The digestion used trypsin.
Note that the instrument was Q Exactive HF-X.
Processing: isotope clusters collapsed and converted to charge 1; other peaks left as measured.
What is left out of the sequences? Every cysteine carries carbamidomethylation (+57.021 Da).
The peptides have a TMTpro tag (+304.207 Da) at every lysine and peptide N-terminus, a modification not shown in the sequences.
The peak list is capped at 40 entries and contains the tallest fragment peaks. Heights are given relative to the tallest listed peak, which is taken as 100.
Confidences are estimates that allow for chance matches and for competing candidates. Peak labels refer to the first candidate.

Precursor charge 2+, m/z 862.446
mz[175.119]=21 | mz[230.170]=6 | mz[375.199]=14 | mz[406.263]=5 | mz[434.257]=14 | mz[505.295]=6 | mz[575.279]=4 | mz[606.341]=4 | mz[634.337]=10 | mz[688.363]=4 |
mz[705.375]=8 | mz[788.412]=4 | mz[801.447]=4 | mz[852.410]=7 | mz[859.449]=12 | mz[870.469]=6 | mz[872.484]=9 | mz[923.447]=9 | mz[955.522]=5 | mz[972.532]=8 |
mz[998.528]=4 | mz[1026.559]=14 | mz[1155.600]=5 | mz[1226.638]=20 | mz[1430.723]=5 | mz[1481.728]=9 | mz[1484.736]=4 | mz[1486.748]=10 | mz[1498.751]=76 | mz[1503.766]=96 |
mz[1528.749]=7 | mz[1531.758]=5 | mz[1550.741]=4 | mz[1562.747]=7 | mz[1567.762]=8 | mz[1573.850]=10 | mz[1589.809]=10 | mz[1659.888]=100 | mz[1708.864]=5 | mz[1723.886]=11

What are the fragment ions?
175.119: y1 +R, 375.199: y3 +AE, 575.279: y5 +AE, 688.363: y6 +L, 801.447: y7 +L, 872.484: y8 +A, 434.257: b1 +E, 505.295: b2 +A, 634.337: b3 +E, 705.375: b4 +A, 852.410: b5 +M[Oxidation], 923.447: b6 +A, 955.522: y9-CH4SO, 1026.559: y10-CH4SO, 1155.600: y11-CH4SO, 1226.638: y12-CH4SO, 788.412: b5-CH4SO, 859.449: b6-CH4SO, 972.532: b7-CH4SO, 1531.758: b12-H2O, 406.263: a1, 606.341: a3, 1723.886: parent

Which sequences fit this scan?
  EAEAM[Oxidation]ALLAEAER (prob. 0.99)

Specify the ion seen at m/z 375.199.
At m/z 375.199 the ion is y3, which denotes the last 3 residues (AER), charge 1+.

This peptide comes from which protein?
Alpha-soluble NSF attachment protein (NAPA, P54920), residues 7 to 19.

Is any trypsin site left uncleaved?
None were missed.

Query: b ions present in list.
b1, b2, b3, b4, b5 and b6.